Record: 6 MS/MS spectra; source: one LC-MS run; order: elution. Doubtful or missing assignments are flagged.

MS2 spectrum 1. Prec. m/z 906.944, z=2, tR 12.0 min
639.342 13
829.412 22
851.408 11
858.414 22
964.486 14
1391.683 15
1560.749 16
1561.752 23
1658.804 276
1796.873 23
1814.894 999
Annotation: no ion series assigned
Candidate peptides: no reliable match

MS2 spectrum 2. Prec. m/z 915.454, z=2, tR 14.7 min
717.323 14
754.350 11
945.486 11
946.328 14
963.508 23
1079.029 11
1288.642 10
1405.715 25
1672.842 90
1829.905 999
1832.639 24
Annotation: no ion series assigned
Candidate peptides: none found

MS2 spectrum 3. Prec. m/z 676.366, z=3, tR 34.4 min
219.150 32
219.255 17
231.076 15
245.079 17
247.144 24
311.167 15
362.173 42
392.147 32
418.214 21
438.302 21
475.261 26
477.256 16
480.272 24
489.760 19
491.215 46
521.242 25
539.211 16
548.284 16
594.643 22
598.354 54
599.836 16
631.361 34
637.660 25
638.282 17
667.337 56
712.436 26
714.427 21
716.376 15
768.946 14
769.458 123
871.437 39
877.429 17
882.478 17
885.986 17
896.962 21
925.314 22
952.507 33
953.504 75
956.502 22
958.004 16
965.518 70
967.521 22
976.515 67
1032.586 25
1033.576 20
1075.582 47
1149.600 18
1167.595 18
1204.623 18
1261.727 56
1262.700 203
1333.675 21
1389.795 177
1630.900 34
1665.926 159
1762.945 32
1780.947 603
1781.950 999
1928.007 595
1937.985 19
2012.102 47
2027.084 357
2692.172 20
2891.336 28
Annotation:
- 712.436: y6
- 952.507: y8
- 1261.727: y11
- 631.361: y11++
- 1389.795: y12
- 768.946: y13++
- 1665.926: y14
- 1780.947: y15
- 1928.007: y16
- 247.144: b2
- 362.173: b3
- 491.215: b4
- 638.282: b5
- 976.515: b8
- 1075.582: b9
- 1204.623: b10
- 598.354: y5-NH3
- 1033.576: y9-H2O
- 1762.945: y15-H2O
- 219.150: a2
- 2027.084: parent
- 245.079: internal-DE
- 392.147: internal-FDE
- 539.211: internal-FDEF
- 1781.950: y15 iso1
Candidate peptides: {"VFDEFKPLVEE[-18.0106]PQNLIK": "75%"}

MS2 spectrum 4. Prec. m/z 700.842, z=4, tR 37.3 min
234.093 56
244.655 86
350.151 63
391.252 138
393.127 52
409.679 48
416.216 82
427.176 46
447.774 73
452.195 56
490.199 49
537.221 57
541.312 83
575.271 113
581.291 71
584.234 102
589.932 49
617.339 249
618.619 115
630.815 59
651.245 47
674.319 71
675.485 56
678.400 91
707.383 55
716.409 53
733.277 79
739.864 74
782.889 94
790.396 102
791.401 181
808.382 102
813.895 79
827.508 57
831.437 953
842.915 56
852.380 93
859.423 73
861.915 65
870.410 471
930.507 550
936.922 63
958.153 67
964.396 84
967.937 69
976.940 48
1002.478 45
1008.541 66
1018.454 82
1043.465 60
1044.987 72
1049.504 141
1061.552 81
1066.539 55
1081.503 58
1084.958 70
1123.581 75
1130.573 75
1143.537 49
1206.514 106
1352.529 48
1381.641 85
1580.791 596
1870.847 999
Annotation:
- 1008.541: y8
- 1123.581: y9
- 630.815: y10++
- 739.864: y12++
- 790.396: y13++
- 870.410: y14++
- 1870.847: y15
- 617.339: b5
- 716.409: b6
- 831.437: b7
- 416.216: b7++
- 930.507: b8
- 1061.552: b9
- 1018.454: b17++
- 976.940: y16-NH3++
- 393.127: internal-MC[+57.0215]T
Candidate peptides: {"LVRPEVDVMC[+57.0215]TAFHDNEETFLKK plus a sodium ion in place of a proton (+21.982 Da), site not determined": "90%"}
Species: Homo sapiens

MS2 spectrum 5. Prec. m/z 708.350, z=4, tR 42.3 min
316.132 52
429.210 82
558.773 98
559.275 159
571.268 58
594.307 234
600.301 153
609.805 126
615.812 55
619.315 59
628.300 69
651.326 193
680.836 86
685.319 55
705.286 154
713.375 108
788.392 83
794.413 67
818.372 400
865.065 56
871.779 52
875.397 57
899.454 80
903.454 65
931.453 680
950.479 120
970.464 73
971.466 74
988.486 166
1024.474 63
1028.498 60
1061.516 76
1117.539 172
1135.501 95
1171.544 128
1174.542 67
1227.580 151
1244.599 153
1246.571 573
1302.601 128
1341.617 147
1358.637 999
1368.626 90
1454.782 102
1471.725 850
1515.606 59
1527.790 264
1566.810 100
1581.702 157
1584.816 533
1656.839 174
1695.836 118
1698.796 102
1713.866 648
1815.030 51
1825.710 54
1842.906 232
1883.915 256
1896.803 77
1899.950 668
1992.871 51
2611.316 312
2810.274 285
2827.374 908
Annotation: no ion series assigned
Candidate peptides: not identified

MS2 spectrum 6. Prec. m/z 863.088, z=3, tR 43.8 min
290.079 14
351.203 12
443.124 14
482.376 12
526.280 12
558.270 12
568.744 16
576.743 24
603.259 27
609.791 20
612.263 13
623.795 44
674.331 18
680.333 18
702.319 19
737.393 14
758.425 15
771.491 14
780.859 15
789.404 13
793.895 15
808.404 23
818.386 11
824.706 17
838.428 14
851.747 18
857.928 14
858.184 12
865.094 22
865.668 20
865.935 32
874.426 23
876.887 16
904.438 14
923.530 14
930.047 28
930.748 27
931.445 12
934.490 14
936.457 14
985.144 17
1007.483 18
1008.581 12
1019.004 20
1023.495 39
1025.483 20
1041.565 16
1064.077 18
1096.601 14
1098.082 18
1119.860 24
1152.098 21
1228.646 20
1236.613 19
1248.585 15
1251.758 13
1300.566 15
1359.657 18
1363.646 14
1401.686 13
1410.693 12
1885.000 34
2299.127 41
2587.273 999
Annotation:
- 351.203: y3
- 674.331: y5
- 558.270: y9++
- 818.386: b8
- 931.445: b9
- 623.795: b11++
- 1359.657: b12
- 680.333: b12++
- 793.895: b14++
- 857.928: b15++
- 2587.273: parent
Candidate peptides: {"SMGGKEDLIWELLNQAQEH[+57.0215]FGK": "25%", "SMGGKEDLIWELLNQAQE[+57.0215]HFGK": "10%"}

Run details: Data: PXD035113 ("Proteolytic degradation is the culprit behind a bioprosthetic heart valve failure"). The material is from Homo sapiens. Enzyme used for proteolysis: trypsin. Which instrument? maXis.